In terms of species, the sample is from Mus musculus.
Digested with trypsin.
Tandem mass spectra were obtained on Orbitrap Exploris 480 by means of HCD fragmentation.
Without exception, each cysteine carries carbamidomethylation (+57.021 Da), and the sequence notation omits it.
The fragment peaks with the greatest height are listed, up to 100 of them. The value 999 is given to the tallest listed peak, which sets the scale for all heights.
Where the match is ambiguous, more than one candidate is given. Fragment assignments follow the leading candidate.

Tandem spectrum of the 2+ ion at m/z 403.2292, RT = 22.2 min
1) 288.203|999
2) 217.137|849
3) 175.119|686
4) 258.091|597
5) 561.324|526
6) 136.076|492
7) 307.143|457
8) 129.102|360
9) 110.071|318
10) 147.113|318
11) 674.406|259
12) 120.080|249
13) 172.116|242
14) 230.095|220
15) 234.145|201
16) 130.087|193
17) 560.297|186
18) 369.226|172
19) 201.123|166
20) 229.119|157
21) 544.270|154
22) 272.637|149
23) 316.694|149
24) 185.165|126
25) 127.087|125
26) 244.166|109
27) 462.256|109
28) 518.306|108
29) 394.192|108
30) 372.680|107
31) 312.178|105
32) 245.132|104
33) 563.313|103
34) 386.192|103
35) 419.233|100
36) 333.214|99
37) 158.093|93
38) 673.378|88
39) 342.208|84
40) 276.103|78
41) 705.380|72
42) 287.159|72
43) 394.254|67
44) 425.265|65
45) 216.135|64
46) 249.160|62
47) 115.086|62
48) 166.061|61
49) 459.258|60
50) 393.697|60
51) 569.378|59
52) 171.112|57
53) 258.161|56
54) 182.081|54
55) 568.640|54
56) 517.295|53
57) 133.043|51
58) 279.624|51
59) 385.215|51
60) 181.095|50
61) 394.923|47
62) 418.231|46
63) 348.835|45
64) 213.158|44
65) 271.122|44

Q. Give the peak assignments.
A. 147.11 = y1 +K, 234.15 = y2 +S, 333.21 = y3 +V, 462.26 = y4 +E, 561.32 = y5 +V, 674.41 = y6 +I, 245.13 = b2 +MI, 129.10 = y1-H2O, 130.09 = y1-NH3, 216.14 = y2-H2O, 217.14 = a2

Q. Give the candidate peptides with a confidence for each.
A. {"MIVEVSK": 0.99}

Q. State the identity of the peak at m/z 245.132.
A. At m/z 245.132 the ion is b2, which denotes the first 2 residues (MI), charge 1+.